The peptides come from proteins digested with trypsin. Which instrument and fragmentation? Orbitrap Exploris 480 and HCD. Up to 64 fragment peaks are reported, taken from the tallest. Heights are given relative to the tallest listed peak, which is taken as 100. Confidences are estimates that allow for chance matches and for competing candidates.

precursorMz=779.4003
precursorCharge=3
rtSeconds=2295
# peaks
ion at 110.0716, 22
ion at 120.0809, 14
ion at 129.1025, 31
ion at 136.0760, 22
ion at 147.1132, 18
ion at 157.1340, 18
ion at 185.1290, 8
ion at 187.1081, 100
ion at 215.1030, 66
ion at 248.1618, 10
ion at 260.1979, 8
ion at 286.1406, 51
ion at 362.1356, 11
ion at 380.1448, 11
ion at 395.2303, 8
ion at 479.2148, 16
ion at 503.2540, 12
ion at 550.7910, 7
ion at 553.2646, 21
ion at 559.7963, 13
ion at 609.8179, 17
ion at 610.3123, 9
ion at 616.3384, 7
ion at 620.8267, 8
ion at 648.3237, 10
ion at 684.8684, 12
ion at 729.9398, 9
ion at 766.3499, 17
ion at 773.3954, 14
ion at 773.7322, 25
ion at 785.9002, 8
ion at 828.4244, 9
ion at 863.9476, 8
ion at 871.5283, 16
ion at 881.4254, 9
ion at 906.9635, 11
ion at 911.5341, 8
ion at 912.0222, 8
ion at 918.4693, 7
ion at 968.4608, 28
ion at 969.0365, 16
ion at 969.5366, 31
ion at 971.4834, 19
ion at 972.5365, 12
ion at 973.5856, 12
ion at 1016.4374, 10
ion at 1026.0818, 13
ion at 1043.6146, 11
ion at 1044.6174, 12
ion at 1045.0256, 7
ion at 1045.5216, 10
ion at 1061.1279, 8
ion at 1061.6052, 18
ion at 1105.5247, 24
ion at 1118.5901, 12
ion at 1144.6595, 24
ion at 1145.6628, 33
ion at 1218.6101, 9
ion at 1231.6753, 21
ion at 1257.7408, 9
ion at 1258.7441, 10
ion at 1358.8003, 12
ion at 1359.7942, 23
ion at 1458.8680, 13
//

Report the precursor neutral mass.
Multiplying (m/z − 1.00728) by 3 gives a neutral mass of 2335.179 Da.

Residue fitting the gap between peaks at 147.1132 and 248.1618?
Here the gap is 101.0486, a match for threonine (T) with its residue mass of 101.0477.

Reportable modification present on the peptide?
Modifications to report: none.

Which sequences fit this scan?
1. KIRDEFESILHSDLEEFTK (very strong, 99%)

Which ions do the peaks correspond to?
y1-18 129.1025, y8 968.4608, precursor-17^3 773.7322, y9 1105.5247, imm(H) 110.0716, b10 1231.6753, y9^2 553.2646, b16^2 971.4834, y1 147.1132, imm(F) 120.0809, precursor-18^3 773.3954, b9^2 559.7963, b11^2 684.8684, b9 1118.5901, b8^2 503.2540, b15^2 906.9635, y2 248.1618, b17^2 iso1 1045.5216, y10 1218.6101, y7 881.4254, b13^2 785.9002, y3 395.2303, b9-18^2 550.7910, b10^2 616.3384, b17^2 1045.0256, b7 918.4693
Another precursor seems to contribute: DVAIDTYVVTITATPSKVAELK/3 at m/z 778.77, with b2 215.1030, y2 260.1979, b3 286.1406, y8 871.5283, y10 1043.6146, y11 1144.6595, y12 1257.7408, y13 1358.8003